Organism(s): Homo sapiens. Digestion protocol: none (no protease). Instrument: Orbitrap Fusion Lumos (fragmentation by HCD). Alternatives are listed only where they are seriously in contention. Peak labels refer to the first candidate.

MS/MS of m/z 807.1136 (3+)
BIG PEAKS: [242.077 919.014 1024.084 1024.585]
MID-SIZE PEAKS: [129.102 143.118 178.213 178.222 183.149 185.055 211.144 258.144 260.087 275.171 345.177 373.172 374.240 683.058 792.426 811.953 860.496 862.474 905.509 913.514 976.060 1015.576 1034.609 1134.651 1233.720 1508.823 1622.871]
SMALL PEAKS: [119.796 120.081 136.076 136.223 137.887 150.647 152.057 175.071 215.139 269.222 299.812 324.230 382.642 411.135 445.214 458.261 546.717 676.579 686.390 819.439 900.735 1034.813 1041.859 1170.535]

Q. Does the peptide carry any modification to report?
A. Negative.

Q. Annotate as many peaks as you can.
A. y2 = 275.171; y3 = 374.240; y7 = 792.426; y8 = 905.509; y10 = 1134.651; y11 = 1233.720; y14^2+ = 811.953; y15^2+ = 862.474; y16^2+ = 919.014; y18^2+ = 1024.084; b3 = 260.087; b4 = 373.172; y1-18 = 129.102; y2-17 = 258.144; b2-18 = 185.055; b3-18 = 242.077; a2 = 175.071; a4 = 345.177; int IP-28 = 183.149; int IP = 211.144; int LT = 215.139; int IPL = 324.230; int PLLTNF = 686.390; Imm-F = 120.081; y18^2+ isotope = 1024.585

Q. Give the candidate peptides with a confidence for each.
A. DSGIPLLTNFQVTKLFAEAVQK
Match confidence: very high, 99%